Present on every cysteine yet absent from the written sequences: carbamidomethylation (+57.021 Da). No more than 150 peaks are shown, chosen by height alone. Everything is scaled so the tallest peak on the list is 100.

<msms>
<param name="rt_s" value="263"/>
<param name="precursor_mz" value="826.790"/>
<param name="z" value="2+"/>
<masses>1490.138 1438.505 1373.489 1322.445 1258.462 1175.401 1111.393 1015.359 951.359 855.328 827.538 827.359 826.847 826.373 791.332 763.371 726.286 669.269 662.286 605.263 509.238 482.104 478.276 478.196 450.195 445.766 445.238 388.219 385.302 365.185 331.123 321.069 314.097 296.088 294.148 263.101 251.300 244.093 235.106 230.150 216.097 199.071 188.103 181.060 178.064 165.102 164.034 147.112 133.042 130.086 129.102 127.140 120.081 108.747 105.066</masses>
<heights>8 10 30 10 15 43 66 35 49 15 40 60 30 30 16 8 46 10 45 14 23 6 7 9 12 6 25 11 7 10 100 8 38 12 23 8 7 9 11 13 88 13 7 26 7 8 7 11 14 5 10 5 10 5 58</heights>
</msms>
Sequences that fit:
#1 SQDFCCEGCGSAM(ox)K: 0.99
Modifications: oxidation on M13; Formula: C62H97N19O26S4; Calculated monoisotopic mass: 1651.5735 Da; Share of listed intensity explained: 66%; Bonds covered: 11 of 13; Precursor neutral mass: 1651.565 Da; Residues whose order the peaks leave open: S1-Q2, G10-S11
Matched peaks: 120.08: Imm-F, 129.10: y1-H2O, 130.09: y1-NH3, 133.04: Imm-C(cam), 147.11: y1, 188.10: a2, 199.07: b2-NH3, 216.10: b2, 230.15: y2-CH4SO, 235.11: internal DF-CO, 244.09: internal QD, 263.10: internal DF, 294.15: y2, 314.10: b3-NH3, 321.07: internal CC, 331.12: b3, 365.19: y3, 388.22: y4-CH4SO, 445.24: y5-CH4SO, 450.20: a4, 478.20: b4, 509.24: y5, 669.27: y6, 726.29: y7, 791.33: y8-CH4SO, 855.33: y8, 951.36: y9-CH4SO, 1015.36: y9, 1111.39: y10-CH4SO, 1175.40: y10, 1258.46: y11-CH4SO, 1322.45: y11, 1373.49: y12-CH4SO

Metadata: For digestion, trypsin was used. Recorded on Orbitrap Fusion Lumos.